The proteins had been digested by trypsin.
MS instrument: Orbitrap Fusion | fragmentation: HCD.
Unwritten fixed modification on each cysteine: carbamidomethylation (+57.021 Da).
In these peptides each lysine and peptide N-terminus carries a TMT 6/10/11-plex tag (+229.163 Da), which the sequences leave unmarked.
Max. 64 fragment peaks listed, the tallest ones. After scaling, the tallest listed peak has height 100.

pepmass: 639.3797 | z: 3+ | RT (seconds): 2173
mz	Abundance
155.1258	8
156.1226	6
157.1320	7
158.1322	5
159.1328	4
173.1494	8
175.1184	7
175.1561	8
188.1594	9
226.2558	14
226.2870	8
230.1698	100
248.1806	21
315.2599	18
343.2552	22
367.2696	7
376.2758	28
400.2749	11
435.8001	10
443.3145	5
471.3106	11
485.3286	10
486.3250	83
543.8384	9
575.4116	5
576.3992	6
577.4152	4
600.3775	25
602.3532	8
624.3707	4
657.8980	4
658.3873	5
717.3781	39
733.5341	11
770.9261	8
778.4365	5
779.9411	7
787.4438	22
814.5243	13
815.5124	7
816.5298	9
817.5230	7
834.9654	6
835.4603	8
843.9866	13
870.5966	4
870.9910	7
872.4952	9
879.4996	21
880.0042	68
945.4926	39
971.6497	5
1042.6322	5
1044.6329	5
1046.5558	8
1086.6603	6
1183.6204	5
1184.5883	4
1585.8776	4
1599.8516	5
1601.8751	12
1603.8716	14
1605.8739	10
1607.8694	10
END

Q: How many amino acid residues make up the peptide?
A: Length: 11 residues.

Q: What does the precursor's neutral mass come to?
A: A neutral mass of 1915.117 Da follows from (m/z − 1.00728) × 3.

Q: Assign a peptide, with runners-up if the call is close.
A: LGAMDIDTHKK (prob. 99%)

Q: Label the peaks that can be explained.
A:
| m/z | ion |
|---|---|
| 230.17 | tag ion |
| 315.26 | a1 |
| 343.26 | b1 |
| 367.27 | y2^2 |
| 376.28 | y1 |
| 400.27 | b2 |
| 435.80 | y3^2 |
| 443.31 | a3 |
| 471.31 | b3 |
| 486.33 | y4^2 |
| 543.84 | y5^2 |
| 600.38 | y6^2 |
| 602.35 | b4 |
| 657.90 | y7^2 |
| 717.38 | b5 |
| 733.53 | y2 |
| 770.93 | b10^2 |
| 778.44 | y10-H2O^2 |
| 787.44 | y10^2 |
| 870.60 | y3 |
| 945.49 | b7 |
| 971.65 | y4 |
| 1046.56 | b8 |
| 1086.66 | y5 |
| 1183.62 | b9 |

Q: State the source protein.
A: WD repeat-containing protein 43 (WDR43, Q15061), residues 442 to 452.